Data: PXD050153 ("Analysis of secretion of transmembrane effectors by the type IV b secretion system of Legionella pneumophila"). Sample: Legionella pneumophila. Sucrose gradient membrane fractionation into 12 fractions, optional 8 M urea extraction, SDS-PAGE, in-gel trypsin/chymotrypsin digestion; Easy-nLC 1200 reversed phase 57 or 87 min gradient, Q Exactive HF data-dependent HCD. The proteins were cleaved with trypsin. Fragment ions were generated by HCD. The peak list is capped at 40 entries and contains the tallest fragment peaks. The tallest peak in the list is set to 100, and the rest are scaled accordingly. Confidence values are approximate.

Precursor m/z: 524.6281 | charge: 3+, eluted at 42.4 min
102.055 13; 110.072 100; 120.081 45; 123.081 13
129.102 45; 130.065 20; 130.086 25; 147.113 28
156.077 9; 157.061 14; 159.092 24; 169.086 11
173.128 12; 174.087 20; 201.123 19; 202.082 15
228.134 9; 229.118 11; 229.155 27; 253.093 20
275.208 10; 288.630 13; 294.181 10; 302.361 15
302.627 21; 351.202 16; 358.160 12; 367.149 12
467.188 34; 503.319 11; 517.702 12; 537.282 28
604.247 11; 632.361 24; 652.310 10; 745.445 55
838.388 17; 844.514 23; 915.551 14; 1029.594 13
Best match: NSLDLNAVIEDLKK (0.99)
Formula: C68H118N18O24 | Mass error: +3.7 ppm | Explained intensity: 37% | Cleavages seen: 9 of 13 | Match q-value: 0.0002 | Peptide ends: one end was not made by the enzyme
Identified fragments: [(102.055, "immonium E"), (129.102, "y_1-H2O"), (130.086, "y_1-NH3"), (147.113, "y_1"), (174.087, "a_2"), (202.082, "b_2"), (275.208, "y_2"), (358.160, "internal-IED"), (503.319, "y_4"), (632.361, "y_5"), (745.445, "y_6"), (844.514, "y_7"), (915.551, "y_8"), (1029.594, "y_9")]